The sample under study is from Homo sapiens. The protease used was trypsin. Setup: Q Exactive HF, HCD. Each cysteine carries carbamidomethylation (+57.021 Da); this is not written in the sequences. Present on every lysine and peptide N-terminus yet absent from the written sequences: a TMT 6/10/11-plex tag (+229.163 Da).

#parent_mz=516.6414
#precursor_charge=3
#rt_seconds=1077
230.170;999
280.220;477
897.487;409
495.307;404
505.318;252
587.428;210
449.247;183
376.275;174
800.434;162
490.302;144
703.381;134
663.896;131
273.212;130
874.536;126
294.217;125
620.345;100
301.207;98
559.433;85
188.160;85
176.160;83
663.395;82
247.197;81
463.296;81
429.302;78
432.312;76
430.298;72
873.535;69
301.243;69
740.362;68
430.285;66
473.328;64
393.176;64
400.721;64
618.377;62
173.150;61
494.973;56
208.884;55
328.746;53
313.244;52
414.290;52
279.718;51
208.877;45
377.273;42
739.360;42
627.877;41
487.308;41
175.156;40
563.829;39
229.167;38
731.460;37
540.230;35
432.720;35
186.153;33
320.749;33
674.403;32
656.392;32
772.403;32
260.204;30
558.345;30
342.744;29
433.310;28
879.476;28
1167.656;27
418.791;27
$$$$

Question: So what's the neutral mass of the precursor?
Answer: 1546.902 Da, obtained as 3 × (m/z − 1.00728).

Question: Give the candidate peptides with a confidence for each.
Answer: {"KPPM[Oxidation]DEK": "firm"}

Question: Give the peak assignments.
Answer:
cleaved tag	230.170
b(1)²⁺	294.217
b(2)²⁺	342.744
y(1)	376.275
y(5)-CH4SO²⁺	400.721
y(5)²⁺	432.720
y(2)-H2O	487.308
prec-CH4SO³⁺	495.307
y(2)	505.318
a(1)	559.433
b(1)	587.428
y(3)	620.345
y(4)-CH4SO	703.381
y(5)-CH4SO	800.434
y(6)-CH4SO	897.487

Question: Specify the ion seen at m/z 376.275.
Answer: m/z 376.275 corresponds to y(1), i.e. the last residue (K), charge 1+.

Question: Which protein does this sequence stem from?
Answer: Glutathione S-transferase A1 (GSTA1, P08263), residues 205 to 211 (not unique: other genes encoding it, 2).